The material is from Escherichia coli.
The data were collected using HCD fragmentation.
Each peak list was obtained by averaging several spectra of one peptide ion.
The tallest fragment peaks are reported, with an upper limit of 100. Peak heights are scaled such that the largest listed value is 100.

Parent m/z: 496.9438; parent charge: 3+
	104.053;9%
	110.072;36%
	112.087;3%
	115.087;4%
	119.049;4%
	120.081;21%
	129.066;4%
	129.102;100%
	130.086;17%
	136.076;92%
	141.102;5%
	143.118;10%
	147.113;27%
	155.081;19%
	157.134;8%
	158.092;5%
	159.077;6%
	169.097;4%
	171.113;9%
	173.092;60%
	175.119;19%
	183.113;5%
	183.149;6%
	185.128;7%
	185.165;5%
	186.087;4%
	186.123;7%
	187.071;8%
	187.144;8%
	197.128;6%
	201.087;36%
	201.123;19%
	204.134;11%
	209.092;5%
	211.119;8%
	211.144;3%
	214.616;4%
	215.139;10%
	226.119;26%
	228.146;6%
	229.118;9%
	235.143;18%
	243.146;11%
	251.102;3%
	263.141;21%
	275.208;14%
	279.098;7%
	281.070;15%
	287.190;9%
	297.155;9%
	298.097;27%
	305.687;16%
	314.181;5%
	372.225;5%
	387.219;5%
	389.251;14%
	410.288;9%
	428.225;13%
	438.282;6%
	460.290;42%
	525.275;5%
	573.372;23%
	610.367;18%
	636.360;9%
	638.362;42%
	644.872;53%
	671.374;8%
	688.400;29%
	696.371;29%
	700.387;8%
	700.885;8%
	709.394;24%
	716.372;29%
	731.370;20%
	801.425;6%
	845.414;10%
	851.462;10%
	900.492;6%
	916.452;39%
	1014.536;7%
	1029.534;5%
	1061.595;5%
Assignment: AEARPIYDIANKK
How sure: confident, 99%
Next best: -
Elemental formula: C66H109N19O20
Monoisotopic mass: 1487.8096 Da
Matched intensity: 65%
Protein's organism: Escherichia coli
Interpreted peaks:
112.087 immonium R-NH3
129.102 y1-H2O
130.086 y1-NH3
136.076 immonium Y
147.113 y1
157.134 int(IA-CO)
158.092 int(AN-CO)
173.092 a2
183.149 int(PI-CO)
185.128 int(IA)
186.087 int(AN)
201.087 b2
201.123 int(DI-CO)
211.144 int(PI)
214.616 b4++
228.146 int(AR)
229.118 int(DI)
243.146 int(NK)
251.102 int(YD-CO)
263.141 b5++
275.208 y2
279.098 int(YD)
287.190 y5++
314.181 int(ANK)
372.225 y3-NH3
389.251 y3
428.225 b4
438.282 int(ARPI)
460.290 y4
525.275 b5
573.372 y5
610.367 a6
636.360 y11-NH3++
638.362 b6
644.872 y11++
671.374 y6-NH3
688.400 y6
700.387 y12-H2O++
700.885 y12-NH3++
709.394 y12++
801.425 b7
851.462 y7
916.452 b8
1029.534 b9
1061.595 y9